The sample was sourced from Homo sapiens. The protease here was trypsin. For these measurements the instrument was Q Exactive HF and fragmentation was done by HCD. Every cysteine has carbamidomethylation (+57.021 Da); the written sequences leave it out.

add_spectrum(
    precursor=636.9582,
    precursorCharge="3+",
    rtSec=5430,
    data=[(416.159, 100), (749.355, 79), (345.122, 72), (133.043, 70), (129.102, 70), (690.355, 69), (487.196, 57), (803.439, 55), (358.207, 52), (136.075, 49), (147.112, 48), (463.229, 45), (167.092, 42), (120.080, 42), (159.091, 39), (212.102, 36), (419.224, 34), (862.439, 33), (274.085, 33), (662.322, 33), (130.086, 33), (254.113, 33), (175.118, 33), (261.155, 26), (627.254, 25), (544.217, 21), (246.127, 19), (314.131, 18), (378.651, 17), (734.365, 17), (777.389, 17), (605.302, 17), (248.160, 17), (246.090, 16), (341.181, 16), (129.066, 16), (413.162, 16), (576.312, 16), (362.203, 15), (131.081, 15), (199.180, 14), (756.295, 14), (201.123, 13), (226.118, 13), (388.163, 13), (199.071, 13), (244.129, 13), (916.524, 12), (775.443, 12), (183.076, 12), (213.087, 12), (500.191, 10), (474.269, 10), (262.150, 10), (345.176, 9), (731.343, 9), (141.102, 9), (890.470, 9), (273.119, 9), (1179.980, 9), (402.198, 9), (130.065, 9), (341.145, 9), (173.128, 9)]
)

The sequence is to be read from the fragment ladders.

Neutral mass 1907.853 Da (precursor m/z 636.9582, 3+).

Take water plus a proton (19.018) as the start and read the y series from the C-terminus:
y1 147.112: +128.094 = K
y2 248.160: +101.048 = T
y3 362.203: +114.043 = N
y4 419.224: +57.021 = G
y5 605.302: +186.078 = W
y6 662.322: +57.020 = G
y7 749.355: +87.033 = S
y8 862.439: +113.084 = L/I
Last y ion to whole peptide (MH+): 1046.42 = an open gap

Reading from the N-terminal end, the b series starts at a proton (1.007):
b(n) 274.085: +273.078 = an open gap
b(n) 345.122: +71.037 = A
b(n) 416.159: +71.037 = A
b(n) 487.196: +71.037 = A
b(n) 544.217: +57.021 = G

b 544.217 plus y 862.439 differs from the neutral mass plus two protons by 503.21 = an open gap

The steps fix <273.078>AAAG<503.21>LSGWGNTK, where a mass stands for residues that they leave open. Mass does not tell L from I, so L stands for either.

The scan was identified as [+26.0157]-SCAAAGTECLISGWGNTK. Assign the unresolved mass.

- [+26.0157]-SC[+57.0215]: calculated 273.078, observed 273.078
- TEC[+57.0215]L: calculated 503.205, observed 503.21
Peptide mass: 1907.851 Da (calculated).

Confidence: 90%
Ion assignments: 129.07 is int(AG), 129.10 is y1-18, 130.09 is y1-17, 133.04 is Imm-C(cam), 147.11 is y1, 159.09 is Imm-W, 173.13 is int(IS-28), 201.12 is int(IS), 246.09 is a2, 248.16 is y2, 273.12 is int(GNT), 274.09 is b2, 345.12 is b3, 345.18 is y3-17, 362.20 is y3, 388.16 is a4, 402.20 is y4-17, 416.16 is b4, 419.22 is y4, 487.20 is b5, 544.22 is b6, 605.30 is y5, 627.25 is b7-18, 662.32 is y6, 731.34 is y7-18, 749.36 is y7, 756.30 is b8-18, 862.44 is y8